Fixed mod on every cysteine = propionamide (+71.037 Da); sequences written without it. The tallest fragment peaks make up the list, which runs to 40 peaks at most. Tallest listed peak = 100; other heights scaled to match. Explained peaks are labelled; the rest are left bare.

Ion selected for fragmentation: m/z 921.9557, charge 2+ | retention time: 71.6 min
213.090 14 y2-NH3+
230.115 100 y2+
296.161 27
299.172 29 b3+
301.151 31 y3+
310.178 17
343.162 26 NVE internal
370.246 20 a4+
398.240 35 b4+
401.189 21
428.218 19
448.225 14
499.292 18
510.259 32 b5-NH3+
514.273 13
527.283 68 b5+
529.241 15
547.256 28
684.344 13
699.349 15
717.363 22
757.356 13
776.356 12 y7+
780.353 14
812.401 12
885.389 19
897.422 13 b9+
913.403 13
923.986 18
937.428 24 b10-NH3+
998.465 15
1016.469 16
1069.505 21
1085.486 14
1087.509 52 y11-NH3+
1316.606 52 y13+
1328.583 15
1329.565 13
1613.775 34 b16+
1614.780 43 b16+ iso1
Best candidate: ALNVEPDGTGLTCSLAPN [0.90]
Theoretical neutral mass: 1841.8829 Da
Share of listed intensity explained: 59%
From protein: Peroxiredoxin-5, mitochondrial (PRDX5, P30044)
Protein positions: 192-209
Specificity: one end was not made by the enzyme
Order not fixed by the main ion series: A1-N3, P6-T9, G10-L11, T12-L15, P17-N18

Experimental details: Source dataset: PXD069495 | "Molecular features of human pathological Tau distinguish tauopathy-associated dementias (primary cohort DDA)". organism=Homo sapiens. Digestion was done with trypsin. The peptides were measured on timsTOF Pro.